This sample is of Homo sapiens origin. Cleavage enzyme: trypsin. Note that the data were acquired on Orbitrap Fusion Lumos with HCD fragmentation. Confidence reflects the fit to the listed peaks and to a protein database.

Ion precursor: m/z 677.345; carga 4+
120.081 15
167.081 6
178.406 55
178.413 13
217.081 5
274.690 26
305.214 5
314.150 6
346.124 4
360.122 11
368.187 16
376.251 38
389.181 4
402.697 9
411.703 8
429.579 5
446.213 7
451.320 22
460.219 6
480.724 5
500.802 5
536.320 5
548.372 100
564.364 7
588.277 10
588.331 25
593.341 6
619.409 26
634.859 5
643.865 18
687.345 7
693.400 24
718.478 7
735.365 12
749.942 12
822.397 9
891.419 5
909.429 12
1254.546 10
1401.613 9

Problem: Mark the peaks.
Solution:
| m/z | ion |
|---|---|
| 451.32 | y1 |
| 548.37 | y2 |
| 274.69 | y2++ |
| 619.41 | y3 |
| 718.48 | y4 |
| 376.25 | b1 |
| 588.33 | b3 |
| 735.37 | b4 |
| 822.40 | b5 |
| 909.43 | b6 |
| 1254.55 | b9 |
| 1401.61 | b10 |
| 891.42 | b6-H2O |
| 217.08 | int. SE |
| 346.12 | int. SEE |
| 360.12 | int. PDM[Oxidation] |
| 389.18 | int. PSFG |
| 460.22 | int. PSFGA |
| 588.28 | int. PSFGAQ |
| 120.08 | immonium F |
| 305.21 | tag ion |

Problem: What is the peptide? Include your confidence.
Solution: [TMTpro]-APDM[Oxidation]SSSEEFPSFGAQVAPK[TMTpro], 0.99

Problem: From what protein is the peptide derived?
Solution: Vigilin (HDLBP, Q00341), residues 1241 to 1260.

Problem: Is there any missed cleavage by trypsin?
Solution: The peptide contains none.

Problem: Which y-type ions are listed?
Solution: y1, y2, y3 and y4.

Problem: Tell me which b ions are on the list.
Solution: b1, b3, b4, b5, b6, b9 and b10.